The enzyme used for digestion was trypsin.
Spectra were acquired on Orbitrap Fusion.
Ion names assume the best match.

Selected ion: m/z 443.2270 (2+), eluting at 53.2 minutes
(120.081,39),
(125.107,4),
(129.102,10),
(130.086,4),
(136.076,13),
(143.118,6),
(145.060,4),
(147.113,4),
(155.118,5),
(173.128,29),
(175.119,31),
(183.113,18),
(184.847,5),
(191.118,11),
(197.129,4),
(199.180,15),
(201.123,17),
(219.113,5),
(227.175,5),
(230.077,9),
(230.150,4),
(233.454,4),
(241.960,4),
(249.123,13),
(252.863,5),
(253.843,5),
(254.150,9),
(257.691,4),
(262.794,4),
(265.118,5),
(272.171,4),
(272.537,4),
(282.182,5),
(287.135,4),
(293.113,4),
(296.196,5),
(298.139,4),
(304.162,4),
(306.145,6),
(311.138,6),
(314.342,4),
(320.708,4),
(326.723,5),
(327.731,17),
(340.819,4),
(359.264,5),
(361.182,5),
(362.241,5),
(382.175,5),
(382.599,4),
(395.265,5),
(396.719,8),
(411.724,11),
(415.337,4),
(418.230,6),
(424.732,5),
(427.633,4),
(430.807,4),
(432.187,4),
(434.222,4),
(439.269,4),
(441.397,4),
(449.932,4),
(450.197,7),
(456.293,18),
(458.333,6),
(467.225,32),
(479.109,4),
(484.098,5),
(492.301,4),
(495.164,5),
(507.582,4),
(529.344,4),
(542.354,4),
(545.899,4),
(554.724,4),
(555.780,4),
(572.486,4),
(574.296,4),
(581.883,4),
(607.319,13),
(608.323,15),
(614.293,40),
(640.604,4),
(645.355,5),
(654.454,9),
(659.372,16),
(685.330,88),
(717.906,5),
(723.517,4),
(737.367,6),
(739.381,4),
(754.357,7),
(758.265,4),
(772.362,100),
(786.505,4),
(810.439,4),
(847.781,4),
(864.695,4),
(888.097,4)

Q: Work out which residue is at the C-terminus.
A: Arginine, symbol R.

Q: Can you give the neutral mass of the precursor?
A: Multiplying (m/z − 1.00728) by 2 gives a neutral mass of 884.439 Da.

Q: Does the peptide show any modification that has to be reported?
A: No, nothing to report.

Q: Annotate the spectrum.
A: 175.119 y1 +R, 304.162 y2 +E, 467.225 y3 +Y, 614.293 y4 +F, 685.330 y5 +A, 772.362 y6 +S, 201.123 b2 +LS, 287.135 y2-NH3, 450.197 y3-NH3, 754.357 y6-H2O, 183.113 b2-H2O, 254.150 b3-H2O, 173.128 a2, 434.222 p-H2O++, 191.118 AF-CO internal, 219.113 AF internal, 265.118 YE-CO internal, 293.113 YE internal, 306.145 SAF internal, 311.138 FY internal, 382.175 AFY internal, 120.081 imm(F), 136.076 imm(Y)

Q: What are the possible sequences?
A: LSAFYER
ID confidence: 99%